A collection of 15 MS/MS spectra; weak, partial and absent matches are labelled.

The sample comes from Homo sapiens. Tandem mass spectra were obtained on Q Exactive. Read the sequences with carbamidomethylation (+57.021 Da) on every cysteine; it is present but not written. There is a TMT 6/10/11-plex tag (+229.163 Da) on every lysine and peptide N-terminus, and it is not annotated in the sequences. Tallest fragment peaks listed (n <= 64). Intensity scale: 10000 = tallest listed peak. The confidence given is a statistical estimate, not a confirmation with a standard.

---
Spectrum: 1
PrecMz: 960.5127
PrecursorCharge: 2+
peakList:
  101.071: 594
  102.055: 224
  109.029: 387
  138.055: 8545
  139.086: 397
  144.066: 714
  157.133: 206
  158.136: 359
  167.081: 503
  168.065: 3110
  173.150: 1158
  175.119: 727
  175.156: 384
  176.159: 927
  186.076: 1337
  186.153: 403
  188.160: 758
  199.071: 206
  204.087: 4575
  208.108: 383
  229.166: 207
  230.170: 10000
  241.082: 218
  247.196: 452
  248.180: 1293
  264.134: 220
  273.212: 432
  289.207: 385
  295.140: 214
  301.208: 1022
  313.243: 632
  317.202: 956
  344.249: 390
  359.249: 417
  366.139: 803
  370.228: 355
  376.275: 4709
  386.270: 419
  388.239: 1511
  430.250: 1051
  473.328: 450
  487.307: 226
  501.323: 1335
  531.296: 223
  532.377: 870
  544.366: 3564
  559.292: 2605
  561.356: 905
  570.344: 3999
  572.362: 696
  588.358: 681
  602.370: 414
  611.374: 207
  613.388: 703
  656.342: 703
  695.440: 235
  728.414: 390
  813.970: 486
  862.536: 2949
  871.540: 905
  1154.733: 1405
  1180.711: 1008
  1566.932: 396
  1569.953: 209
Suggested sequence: SALS[+79.9663]PSKS[+79.9663]PAK 0.85; SALS[+79.9663]PS[+79.9663]KSPAK 0.05; SALSPS[+79.9663]KS[+79.9663]PAK 0.05
Intensity explained: 39% | Observed mass: 1919.011 Da
Peak labels (top candidate):
230.170  whole tag
376.275  y1
570.344  b4-98
544.366  y3
388.239  b2
1154.733  y7-98
501.323  b3
317.202  b1
613.388  y4-98
473.328  a3
359.249  y1-17
289.207  a1
370.228  b2-18

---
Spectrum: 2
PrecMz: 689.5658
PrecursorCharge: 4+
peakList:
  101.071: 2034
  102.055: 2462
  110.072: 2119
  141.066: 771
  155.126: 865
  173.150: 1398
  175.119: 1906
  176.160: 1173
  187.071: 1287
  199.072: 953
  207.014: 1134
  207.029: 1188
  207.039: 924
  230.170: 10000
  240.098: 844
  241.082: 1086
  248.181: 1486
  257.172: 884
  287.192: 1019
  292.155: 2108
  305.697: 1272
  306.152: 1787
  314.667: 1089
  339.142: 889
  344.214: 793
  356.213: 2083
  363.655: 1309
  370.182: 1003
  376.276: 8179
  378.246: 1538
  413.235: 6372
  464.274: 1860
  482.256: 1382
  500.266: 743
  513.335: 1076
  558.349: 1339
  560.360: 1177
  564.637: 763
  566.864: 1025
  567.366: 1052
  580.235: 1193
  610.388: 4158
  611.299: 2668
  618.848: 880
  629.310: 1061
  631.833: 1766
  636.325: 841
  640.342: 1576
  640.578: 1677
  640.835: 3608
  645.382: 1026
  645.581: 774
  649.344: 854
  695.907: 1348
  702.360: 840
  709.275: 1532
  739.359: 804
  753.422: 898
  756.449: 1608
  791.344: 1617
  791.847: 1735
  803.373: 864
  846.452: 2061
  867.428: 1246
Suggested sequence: GS[+79.9663]GS[+79.9663]EQEGEDEEGGERKK 0.99
Intensity explained: 43% | Observed mass: 2754.234 Da
Peak labels:
230.170  whole tag
376.276  y1
413.235  b3-98
102.055  E immonium
356.213  b2-98
846.452  y11^2
101.071  Q immonium
464.274  y8^3
378.246  y6^3
709.275  b5-98
695.907  y8^2
558.349  y6-17^2
580.235  b4-98
567.366  y6^2 M+1
566.864  y6^2
287.192  b1
753.422  y9^2
564.637  y11^3

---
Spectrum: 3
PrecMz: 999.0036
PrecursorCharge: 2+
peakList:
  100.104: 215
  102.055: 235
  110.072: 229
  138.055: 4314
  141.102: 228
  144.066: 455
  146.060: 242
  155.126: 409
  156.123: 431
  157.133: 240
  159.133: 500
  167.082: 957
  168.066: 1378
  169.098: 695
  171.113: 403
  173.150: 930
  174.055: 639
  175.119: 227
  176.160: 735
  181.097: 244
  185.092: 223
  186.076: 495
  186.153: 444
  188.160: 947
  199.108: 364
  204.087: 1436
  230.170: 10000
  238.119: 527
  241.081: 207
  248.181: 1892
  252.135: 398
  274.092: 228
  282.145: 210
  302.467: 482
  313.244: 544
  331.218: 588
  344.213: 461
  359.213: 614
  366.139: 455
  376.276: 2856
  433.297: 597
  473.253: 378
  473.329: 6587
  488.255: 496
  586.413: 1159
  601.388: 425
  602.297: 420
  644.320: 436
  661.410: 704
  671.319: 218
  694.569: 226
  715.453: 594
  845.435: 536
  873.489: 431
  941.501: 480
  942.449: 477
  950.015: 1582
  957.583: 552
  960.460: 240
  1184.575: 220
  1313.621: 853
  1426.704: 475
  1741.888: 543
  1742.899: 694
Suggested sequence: EENS[+79.9663]RDLEELPK 0.99
Intensity explained: 50% | Observed mass: 1995.993 Da
Peak labels:
230.170  whole tag
473.329  y2
376.276  y1
950.015  parent-98^2
586.413  y3
1313.621  b9-98
359.213  b1
715.453  y4
331.218  a1
957.583  y6
488.255  b2
942.449  b6-98
1426.704  b10-98
602.297  b3
102.055  E immonium
1184.575  b8-98
671.319  b4-98

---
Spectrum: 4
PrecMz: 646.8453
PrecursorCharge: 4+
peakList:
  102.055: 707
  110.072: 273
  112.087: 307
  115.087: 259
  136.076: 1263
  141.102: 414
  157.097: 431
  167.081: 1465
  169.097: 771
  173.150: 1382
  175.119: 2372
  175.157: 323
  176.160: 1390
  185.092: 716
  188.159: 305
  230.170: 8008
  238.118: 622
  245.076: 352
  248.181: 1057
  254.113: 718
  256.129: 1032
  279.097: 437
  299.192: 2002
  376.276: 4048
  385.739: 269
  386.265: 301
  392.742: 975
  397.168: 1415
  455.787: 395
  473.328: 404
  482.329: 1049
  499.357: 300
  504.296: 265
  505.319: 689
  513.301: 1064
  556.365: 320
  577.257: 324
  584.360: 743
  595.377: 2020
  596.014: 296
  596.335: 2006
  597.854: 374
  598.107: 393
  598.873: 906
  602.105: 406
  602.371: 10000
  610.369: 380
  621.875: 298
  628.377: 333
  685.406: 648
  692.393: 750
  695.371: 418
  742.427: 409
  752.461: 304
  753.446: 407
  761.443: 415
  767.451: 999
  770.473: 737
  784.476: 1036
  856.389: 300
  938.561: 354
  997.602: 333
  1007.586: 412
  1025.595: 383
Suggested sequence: not identified
Observed mass: 2583.352 Da

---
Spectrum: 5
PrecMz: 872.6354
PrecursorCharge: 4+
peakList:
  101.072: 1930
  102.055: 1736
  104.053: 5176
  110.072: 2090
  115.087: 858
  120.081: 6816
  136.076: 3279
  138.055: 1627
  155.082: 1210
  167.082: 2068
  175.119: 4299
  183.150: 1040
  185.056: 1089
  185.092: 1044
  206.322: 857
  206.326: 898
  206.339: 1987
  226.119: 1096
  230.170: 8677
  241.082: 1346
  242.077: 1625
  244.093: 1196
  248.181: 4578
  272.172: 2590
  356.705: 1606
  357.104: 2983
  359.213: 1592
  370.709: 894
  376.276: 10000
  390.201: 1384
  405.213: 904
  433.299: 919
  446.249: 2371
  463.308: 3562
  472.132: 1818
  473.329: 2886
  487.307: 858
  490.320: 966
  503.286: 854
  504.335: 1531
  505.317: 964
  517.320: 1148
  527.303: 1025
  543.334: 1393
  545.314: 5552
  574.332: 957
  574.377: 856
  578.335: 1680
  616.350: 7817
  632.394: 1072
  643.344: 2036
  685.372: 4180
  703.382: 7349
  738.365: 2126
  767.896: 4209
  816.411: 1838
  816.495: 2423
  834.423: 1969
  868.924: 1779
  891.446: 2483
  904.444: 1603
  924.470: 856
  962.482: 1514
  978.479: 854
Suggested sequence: unidentified
Observed mass: 3486.512 Da

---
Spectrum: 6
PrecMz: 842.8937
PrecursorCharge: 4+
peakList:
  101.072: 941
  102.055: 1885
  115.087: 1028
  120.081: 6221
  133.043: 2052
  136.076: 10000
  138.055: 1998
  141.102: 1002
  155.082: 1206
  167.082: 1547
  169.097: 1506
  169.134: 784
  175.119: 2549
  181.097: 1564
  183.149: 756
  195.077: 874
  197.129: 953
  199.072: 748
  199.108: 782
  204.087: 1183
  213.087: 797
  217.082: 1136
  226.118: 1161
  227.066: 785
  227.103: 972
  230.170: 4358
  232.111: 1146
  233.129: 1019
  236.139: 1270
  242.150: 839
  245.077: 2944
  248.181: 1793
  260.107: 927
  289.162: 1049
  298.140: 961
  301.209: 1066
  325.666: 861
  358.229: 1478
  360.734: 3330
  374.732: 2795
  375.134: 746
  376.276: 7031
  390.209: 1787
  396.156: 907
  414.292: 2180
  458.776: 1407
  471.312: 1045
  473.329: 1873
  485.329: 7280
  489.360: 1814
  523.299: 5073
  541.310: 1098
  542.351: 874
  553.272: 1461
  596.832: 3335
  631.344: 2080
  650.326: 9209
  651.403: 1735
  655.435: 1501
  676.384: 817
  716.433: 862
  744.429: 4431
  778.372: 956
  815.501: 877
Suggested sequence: no peptide assigned
Observed mass: 3367.546 Da

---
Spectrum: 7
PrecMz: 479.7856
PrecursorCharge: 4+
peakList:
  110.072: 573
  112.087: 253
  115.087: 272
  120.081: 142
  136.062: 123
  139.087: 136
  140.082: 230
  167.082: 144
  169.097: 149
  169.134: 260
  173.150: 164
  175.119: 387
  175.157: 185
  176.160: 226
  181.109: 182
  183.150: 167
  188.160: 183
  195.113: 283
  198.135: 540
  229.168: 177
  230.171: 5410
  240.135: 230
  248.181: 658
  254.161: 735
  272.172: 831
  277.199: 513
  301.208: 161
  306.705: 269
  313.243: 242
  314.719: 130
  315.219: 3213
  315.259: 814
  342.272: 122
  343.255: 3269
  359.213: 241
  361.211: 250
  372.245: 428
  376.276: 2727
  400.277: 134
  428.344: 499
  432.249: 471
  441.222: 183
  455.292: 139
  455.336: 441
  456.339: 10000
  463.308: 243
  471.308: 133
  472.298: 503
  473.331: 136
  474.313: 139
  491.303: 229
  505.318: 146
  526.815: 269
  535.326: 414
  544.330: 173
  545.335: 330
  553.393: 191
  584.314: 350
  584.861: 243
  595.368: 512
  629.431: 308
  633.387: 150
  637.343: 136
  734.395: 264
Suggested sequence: LLPPVGTGRS[+79.9663]PRK 0.95
Intensity explained: 71% | Observed mass: 1915.113 Da
Peak labels:
456.339  b2
230.171  whole tag
343.255  b1
315.219  y3^2
376.276  y1
315.259  a1
254.161  internal PR
595.368  b10-98^2
428.344  a2
535.326  y8-98^2
584.314  y8^2
629.431  y3
195.113  internal PP
306.705  y3-17^2
112.087  R-17 immonium
584.861  y9-98^2
553.393  b3
633.387  y10-98^2
455.292  parent-98^4

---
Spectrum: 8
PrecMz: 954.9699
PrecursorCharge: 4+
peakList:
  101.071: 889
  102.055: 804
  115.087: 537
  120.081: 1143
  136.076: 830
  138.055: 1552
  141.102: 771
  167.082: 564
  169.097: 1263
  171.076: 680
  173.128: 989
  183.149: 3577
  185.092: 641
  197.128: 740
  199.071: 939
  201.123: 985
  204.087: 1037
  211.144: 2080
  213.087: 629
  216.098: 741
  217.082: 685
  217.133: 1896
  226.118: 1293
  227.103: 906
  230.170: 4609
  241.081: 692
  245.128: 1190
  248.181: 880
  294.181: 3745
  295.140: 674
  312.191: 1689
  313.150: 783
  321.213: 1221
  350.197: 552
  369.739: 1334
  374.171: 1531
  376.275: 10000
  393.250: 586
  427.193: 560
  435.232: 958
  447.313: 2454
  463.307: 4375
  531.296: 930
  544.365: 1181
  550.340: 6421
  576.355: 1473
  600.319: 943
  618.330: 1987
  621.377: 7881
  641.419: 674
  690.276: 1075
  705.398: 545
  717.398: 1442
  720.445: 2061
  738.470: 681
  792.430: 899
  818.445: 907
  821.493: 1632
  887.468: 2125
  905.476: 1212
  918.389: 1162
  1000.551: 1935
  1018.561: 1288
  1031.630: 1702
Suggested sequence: no reliable match
Observed mass: 3815.850 Da

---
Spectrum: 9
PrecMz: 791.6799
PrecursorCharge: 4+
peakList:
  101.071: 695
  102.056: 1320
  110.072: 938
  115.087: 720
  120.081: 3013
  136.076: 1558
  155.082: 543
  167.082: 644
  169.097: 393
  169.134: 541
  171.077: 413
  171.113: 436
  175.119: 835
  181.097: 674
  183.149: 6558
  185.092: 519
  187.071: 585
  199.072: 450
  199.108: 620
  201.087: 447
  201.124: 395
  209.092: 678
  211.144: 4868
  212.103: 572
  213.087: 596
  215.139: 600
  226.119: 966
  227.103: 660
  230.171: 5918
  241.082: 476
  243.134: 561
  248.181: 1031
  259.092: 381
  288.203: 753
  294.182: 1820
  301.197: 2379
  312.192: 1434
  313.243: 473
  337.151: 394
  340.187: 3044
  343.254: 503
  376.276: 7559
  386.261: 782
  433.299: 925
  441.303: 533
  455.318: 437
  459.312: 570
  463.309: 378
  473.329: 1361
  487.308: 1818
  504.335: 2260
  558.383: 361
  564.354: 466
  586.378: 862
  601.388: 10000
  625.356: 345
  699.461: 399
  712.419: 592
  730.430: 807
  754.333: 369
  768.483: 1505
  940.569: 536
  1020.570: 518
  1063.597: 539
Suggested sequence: unidentified
Observed mass: 3162.690 Da

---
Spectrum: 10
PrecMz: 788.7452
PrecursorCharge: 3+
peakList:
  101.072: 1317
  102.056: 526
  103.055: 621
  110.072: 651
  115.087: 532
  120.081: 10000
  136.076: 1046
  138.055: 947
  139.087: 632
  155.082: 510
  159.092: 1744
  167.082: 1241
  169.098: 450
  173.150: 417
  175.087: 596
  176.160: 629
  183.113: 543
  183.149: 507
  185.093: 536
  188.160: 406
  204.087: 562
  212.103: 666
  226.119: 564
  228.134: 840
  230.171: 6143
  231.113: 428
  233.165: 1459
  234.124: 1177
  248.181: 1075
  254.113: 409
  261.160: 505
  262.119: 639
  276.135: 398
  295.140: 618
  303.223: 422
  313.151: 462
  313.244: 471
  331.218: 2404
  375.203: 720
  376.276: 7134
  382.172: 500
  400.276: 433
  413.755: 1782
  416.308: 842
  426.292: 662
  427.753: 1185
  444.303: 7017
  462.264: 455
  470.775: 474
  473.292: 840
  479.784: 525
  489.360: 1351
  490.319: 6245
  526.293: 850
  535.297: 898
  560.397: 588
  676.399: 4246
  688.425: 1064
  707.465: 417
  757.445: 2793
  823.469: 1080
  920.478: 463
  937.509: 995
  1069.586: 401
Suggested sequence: TLPFS[+79.9663]PSQFLNFWNK 0.98
Intensity explained: 74% | Observed mass: 2363.214 Da
Peak labels:
120.081  F immonium
376.276  y1
444.303  b2
490.319  y2
230.171  whole tag
676.399  y3
757.445  b5-98
331.218  b1
159.092  W immonium
233.165  internal FL-28
101.072  Q immonium
167.082  internal PS-18
234.124  internal NF-28
823.469  y4
688.425  b4
937.509  y5
416.308  a2
228.134  internal LN
473.292  y2-17
375.203  internal FLN
426.292  b2-18
262.119  internal NF
295.140  internal PSQ-18
185.093  internal PS
261.160  internal FL
920.478  y5-17
313.151  internal PSQ
303.223  a1
1069.586  b8-98
276.135  internal QF

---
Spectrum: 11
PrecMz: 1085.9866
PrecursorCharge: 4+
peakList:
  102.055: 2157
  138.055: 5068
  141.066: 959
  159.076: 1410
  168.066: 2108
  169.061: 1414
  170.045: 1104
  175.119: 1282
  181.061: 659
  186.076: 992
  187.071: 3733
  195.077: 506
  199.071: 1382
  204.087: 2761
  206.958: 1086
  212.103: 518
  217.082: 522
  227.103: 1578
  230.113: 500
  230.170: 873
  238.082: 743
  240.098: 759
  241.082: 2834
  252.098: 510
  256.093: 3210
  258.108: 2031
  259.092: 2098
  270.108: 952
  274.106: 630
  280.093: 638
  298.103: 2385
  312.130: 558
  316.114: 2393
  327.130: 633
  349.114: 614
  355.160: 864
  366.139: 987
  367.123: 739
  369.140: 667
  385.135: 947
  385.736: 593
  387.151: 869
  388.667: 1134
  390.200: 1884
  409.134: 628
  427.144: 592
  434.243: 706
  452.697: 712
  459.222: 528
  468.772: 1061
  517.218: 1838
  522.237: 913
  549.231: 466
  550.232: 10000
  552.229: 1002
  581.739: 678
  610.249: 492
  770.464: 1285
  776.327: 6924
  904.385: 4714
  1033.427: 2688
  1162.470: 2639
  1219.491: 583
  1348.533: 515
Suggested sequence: not identified
Observed mass: 4339.917 Da

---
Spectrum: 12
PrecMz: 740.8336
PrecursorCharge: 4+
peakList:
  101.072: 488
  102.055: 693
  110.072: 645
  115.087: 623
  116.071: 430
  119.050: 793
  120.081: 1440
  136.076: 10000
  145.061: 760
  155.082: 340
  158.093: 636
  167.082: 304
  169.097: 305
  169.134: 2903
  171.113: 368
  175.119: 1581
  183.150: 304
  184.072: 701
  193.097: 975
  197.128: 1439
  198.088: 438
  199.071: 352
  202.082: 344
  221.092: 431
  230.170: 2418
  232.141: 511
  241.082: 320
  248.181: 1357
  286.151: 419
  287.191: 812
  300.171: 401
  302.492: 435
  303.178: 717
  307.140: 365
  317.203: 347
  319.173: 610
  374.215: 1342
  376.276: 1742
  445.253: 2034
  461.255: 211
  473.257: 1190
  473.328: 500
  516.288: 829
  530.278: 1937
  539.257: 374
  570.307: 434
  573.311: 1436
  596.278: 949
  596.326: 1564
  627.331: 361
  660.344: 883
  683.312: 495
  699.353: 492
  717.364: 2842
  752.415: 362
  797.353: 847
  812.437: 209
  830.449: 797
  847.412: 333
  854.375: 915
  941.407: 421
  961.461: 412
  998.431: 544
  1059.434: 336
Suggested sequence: no confident match
Observed mass: 2959.305 Da

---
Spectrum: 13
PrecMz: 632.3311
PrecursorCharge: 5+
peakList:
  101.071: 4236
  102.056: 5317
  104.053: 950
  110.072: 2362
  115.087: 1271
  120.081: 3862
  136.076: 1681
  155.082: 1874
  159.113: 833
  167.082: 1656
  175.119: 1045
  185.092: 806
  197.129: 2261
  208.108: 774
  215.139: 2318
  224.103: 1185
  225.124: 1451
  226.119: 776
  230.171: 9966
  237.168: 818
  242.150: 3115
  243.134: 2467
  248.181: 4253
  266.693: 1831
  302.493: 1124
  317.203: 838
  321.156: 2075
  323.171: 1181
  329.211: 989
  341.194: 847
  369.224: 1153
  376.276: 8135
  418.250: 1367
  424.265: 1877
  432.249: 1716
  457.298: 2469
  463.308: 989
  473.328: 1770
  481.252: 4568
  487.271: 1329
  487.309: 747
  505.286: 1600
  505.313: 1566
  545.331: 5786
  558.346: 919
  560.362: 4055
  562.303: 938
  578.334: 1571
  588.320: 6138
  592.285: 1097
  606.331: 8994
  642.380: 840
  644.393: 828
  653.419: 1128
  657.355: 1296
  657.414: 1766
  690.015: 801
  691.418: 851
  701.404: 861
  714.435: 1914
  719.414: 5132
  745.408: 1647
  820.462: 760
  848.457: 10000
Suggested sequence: no reliable match
Observed mass: 3156.619 Da

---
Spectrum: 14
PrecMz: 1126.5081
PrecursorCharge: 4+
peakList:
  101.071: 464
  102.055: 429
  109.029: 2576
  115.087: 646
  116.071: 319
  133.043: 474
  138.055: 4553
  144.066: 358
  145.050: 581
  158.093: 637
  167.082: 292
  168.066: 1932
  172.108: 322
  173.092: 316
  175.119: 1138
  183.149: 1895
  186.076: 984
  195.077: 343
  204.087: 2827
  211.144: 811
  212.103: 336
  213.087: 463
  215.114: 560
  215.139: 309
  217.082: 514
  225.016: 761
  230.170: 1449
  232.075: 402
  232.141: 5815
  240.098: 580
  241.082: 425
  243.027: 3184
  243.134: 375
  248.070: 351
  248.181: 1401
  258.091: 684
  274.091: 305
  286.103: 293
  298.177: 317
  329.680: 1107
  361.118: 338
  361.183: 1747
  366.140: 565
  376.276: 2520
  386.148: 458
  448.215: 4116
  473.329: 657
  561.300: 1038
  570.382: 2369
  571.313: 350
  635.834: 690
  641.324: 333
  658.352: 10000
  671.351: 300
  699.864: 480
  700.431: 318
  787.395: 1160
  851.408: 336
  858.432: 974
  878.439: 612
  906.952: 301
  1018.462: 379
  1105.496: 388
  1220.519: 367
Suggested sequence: unidentified
Observed mass: 4502.003 Da

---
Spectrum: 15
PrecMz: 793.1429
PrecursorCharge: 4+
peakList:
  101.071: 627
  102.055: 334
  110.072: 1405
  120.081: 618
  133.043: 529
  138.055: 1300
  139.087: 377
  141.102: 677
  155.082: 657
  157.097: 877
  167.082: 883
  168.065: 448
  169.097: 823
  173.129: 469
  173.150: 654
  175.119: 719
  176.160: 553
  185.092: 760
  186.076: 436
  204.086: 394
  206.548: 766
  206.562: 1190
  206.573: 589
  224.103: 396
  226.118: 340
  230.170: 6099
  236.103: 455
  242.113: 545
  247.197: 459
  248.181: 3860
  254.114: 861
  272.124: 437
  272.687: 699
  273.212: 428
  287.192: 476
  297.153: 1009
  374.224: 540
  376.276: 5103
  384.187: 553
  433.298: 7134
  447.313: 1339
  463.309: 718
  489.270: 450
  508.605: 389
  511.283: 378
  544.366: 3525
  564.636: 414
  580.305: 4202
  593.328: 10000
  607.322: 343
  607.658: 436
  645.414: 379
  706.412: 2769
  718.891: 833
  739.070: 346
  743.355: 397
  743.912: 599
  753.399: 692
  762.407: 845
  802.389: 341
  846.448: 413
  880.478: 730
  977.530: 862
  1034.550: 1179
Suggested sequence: not identified
Observed mass: 3168.542 Da